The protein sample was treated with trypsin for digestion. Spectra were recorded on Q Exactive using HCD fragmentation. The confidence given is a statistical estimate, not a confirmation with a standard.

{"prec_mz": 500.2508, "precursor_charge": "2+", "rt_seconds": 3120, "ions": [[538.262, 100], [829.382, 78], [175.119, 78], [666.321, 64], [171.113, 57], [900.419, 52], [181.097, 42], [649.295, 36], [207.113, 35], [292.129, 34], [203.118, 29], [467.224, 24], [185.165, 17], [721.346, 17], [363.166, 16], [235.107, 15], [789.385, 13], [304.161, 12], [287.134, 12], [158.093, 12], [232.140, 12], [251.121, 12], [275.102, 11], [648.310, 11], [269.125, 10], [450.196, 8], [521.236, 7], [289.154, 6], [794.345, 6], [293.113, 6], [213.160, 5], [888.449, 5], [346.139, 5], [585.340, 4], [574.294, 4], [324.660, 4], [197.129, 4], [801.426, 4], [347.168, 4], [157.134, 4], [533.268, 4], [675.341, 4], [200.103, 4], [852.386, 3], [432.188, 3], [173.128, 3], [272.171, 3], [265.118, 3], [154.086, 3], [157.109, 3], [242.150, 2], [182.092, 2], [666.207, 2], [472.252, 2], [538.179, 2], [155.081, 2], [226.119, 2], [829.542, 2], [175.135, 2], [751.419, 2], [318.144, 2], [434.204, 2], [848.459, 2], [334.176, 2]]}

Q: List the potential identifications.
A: {"VAYQAYER": "firm"}

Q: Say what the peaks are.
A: 157.109 [y1-18]; 158.093 [y1-17]; 171.113 [b2]; 175.119 [y1]; 200.103 [int. QA]; 207.113 [int. AY-28]; 235.107 [int. AY]; 265.118 [int. YE-28]; 275.102 [int. YE-18]; 287.134 [y2-17]; 292.129 [int. YQ]; 293.113 [int. YE]; 304.161 [y2]; 324.660 [y5-18(2+)]; 334.176 [b3]; 363.166 [int. AYQ]; 434.204 [int. AYQA]; 450.196 [y3-17]; 467.224 [y3]; 521.236 [y4-17]; 533.268 [b5]; 538.262 [y4]; 648.310 [y5-18]; 649.295 [y5-17]; 666.321 [y5]; 829.382 [y6]; 900.419 [y7]

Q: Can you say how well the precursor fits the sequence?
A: From the calculated m/z, 500.2483, an error of +4.9 ppm follows.

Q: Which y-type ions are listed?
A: y1, y2, y3, y4, y5, y6 and y7.

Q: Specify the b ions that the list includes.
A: b2, b3 and b5.